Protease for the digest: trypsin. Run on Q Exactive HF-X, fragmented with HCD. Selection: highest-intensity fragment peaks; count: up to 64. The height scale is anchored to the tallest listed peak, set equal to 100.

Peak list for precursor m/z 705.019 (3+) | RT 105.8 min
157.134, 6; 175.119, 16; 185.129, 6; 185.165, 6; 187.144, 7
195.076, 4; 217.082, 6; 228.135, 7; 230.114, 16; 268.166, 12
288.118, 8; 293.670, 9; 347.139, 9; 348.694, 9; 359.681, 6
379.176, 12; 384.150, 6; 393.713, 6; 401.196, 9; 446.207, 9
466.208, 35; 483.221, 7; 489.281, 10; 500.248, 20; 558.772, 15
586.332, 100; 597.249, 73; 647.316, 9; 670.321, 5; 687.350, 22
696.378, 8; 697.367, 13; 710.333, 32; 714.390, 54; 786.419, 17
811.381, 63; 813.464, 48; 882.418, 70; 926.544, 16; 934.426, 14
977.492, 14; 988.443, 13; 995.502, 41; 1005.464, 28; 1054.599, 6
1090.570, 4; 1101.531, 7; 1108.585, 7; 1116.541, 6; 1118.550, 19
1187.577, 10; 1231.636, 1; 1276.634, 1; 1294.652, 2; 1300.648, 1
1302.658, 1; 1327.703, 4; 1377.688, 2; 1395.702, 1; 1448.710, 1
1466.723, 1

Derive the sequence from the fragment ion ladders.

With a charge of 3+, the precursor at m/z 705.019 amounts to 2112.035 Da as a neutral molecule.

From the C-terminus, the y series, with water plus one proton (19.018) as its origin:
y1 175.119: +156.101 = R
y3 379.176: +204.057 = a gap that could be C + T, or G + M(+15.99)
y4 466.208: +87.032 = S
y5 597.249: +131.041 = M
y6 710.333: +113.084 = L/I
y7 811.381: +101.048 = T
y8 882.418: +71.037 = A
y9 995.502: +113.084 = L/I
y10 1108.585: +113.083 = L/I
y? 1294.652: +186.067 = a gap that could be W, or A + D, or E + G
y? 1395.702: +101.050 = T
y? 1466.723: +71.021 = A
The whole peptide (MH+) lies 646.32 above the last y ion, matching residues not identified by this step

b series from the N-terminal end, starting value H+ (1.007):
b2 230.114: +229.107 = a gap that could be Q + T
b? 500.248: +270.134 = a gap that could be N + R
b? 647.316: +147.068 = F
b? 934.426: +287.110 = a gap that could be T + W
b? 1005.464: +71.038 = A
b? 1118.550: +113.086 = L/I
b? 1231.636: +113.086 = L/I

The complement of y 1294.652 lies 115.03 from b 934.426: D

These steps get as far as [gap 229.107][gap 270.134]FATDALLATLMS[gap 204.057]R, leaving the gaps open. L is written for L/I.

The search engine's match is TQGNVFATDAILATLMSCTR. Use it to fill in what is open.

TQ weighs 229.106, for the gap of 229.107.
GNV weighs 270.133, for the gap of 270.134.
CT weighs 204.057, for the gap of 204.057.
Its calculated mass is 2112.034 Da, and the precursor gives 2112.035.

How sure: 99%
Annotated peaks: 175.119 is y1, 379.176 is y3, 466.208 is y4, 597.249 is y5, 710.333 is y6, 811.381 is y7, 882.418 is y8, 995.502 is y9, 1108.585 is y10, 1294.652 is y12, 1395.702 is y13, 1466.723 is y14, 230.114 is b2, 500.248 is b5, 647.316 is b6, 934.426 is b9, 1005.464 is b10, 1118.550 is b11, 1231.636 is b12, 977.492 is y9-H2O, 1090.570 is y10-H2O, 1276.634 is y12-H2O, 1377.688 is y13-H2O, 384.150 is b4-NH3, 483.221 is b5-NH3, 988.443 is b10-NH3, 1101.531 is b11-NH3, 157.134 is internal-AI-CO, 185.129 is internal-AI, 217.082 is internal-TD, 288.118 is internal-ATD